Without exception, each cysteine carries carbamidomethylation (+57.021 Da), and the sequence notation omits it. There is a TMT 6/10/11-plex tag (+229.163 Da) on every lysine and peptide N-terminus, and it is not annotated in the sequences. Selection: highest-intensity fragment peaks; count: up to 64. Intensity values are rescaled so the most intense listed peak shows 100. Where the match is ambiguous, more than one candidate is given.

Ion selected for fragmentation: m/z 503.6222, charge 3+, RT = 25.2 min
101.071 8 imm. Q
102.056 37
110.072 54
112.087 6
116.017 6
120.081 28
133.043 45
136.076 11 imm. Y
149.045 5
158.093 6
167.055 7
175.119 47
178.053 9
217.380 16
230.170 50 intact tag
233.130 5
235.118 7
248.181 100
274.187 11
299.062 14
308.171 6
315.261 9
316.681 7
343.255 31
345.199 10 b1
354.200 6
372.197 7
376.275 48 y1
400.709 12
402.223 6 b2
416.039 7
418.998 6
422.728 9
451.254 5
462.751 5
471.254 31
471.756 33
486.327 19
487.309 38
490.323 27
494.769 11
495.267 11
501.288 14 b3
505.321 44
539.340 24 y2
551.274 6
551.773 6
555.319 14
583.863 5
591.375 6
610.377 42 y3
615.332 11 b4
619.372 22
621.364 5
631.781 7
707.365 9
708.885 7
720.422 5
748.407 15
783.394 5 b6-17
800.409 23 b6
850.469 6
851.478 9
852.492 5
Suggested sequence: N(deam)GVNQGVAYK
ID confidence: 99%
Not ruled out: n/a
PTMs: deamidation on N1
Calculated monoisotopic mass: 1507.8400 Da
Backbone bonds with an ion: 8 of 9
Source protein: ASH2 like histone lysine methyltransferase complex subunit (Ash2l, A0A0G2JT90)
Location: 547-556
Protein's organism: Rattus norvegicus
Measured neutral mass: 1507.845 Da
Residues the ladder does not order: Q5-G6

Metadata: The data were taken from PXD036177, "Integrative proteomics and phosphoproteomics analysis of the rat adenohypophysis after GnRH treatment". Sample: Rattus norvegicus. Experimental condition: material: adenohypophysis; multiplexed conditions: negative control and GnRH (gonadorelin) treated. The protease here was trypsin. How were the spectra acquired? On Q Exactive HF, using HCD.